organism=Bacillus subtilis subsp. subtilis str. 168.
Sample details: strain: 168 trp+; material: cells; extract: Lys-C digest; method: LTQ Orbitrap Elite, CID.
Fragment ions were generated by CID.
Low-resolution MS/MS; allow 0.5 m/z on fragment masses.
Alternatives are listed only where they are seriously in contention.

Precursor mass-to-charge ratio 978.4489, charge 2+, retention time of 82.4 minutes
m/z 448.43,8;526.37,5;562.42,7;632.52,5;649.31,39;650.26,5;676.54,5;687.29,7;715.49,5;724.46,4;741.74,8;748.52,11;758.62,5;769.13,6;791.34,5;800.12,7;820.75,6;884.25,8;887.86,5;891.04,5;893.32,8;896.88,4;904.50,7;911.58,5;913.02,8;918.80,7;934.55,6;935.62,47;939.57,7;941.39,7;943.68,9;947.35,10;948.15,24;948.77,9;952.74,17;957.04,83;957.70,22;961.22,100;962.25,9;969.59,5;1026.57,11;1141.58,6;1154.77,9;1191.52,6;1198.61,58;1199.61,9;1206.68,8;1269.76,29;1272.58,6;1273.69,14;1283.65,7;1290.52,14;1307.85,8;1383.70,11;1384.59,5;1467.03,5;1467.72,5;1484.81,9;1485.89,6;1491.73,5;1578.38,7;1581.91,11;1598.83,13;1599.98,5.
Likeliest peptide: K[Carbamyl]WNTNAGDDYVSNGPFK
Confidence in the match: low, 45%
Alternative assignments: [Carbamyl]-KWNTNAGDDYVSNGPFK [low, 40%]; anything else [very low, 15%]
Protein: Oligopeptide-binding protein OppA (oppA, P24141); Organism: Bacillus subtilis; Observed mass: 1954.883 Da
Fragment annotation, assuming the first:
m/z 448.43,8 (y(4));526.37,5 (?);562.42,7 (y(5));632.52,5 (?);649.31,39 (y(6));650.26,5 (y(6) 13C);676.54,5 (?);687.29,7 (b(5));715.49,5 (?);724.46,4 (?);741.74,8 (?);748.52,11 (y(7));758.62,5 (?);769.13,6 (?);791.34,5 (?);800.12,7 (y(15)^2+);820.75,6 (?);884.25,8 (?);887.86,5 (?);891.04,5 (?);893.32,8 (?);896.88,4 (?);904.50,7 (?);911.58,5 (y(8));913.02,8 (?);918.80,7 (?);934.55,6 (?);935.62,47 (?);939.57,7 (?);941.39,7 (?);943.68,9 (?);947.35,10 (?);948.15,24 (?);948.77,9 (?);952.74,17 (?);957.04,83 (?);957.70,22 (?);961.22,100 (?);962.25,9 (?);969.59,5 (prec-H2O^2+);1026.57,11 (y(9));1141.58,6 (y(10));1154.77,9 (?);1191.52,6 (b(10)-NH3);1198.61,58 (y(11));1199.61,9 (y(11) 13C);1206.68,8 (?);1269.76,29 (y(12));1272.58,6 (?);1273.69,14 (?);1283.65,7 (?);1290.52,14 (?);1307.85,8 (?);1383.70,11 (y(13));1384.59,5 (y(13) 13C);1467.03,5 (?);1467.72,5 (y(14)-NH3);1484.81,9 (y(14));1485.89,6 (y(14) 13C);1491.73,5 (b(13)-NH3);1578.38,7 (?);1581.91,11 (?);1598.83,13 (y(15));1599.98,5 (y(15) 13C).